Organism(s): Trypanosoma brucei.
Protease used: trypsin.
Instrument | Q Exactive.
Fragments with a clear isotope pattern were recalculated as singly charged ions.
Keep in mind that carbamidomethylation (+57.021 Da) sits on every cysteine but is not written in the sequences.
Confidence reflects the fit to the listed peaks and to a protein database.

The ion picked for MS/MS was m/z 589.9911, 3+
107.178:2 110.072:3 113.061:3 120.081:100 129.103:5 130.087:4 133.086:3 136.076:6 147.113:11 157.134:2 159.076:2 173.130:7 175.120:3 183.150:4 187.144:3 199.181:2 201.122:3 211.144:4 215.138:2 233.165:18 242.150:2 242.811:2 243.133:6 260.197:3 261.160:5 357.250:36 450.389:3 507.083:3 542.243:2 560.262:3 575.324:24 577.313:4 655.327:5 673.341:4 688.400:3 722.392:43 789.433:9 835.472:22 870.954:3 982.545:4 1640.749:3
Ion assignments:
| m/z | ion |
|---|---|
| 147.113 | y1 +K |
| 260.197 | y2 +I |
| 357.250 | y3 +P |
| 575.324 | y5 +SM |
| 722.392 | y6 +F |
| 835.472 | y7 +L |
| 982.545 | y8 +F |
| 215.138 | b2 +IT |
| 673.341 | b6 |
| 129.103 | y1-H2O |
| 130.087 | y1-NH3 |
| 655.327 | b6-H2O |
| 187.144 | a2 |
| 173.130 | int SL-CO |
| 183.150 | int PI-CO |
| 201.122 | int SL |
| 211.144 | int PI |
| 233.165 | int IF-CO |
| 243.133 | int LE |
| 261.160 | int IF |
| 120.081 | immonium F |
ID: ITSLEEIFLFSMPIK - almost certain
PTMs: none
Chemical formula: C84H134N16O23S
Theoretical neutral mass: 1766.9528 Da
Precursor error: -0.8 ppm
Cleavages seen: 9 of 14
Residues whose order the peaks leave open: I1-T2, S3-E6, S11-M12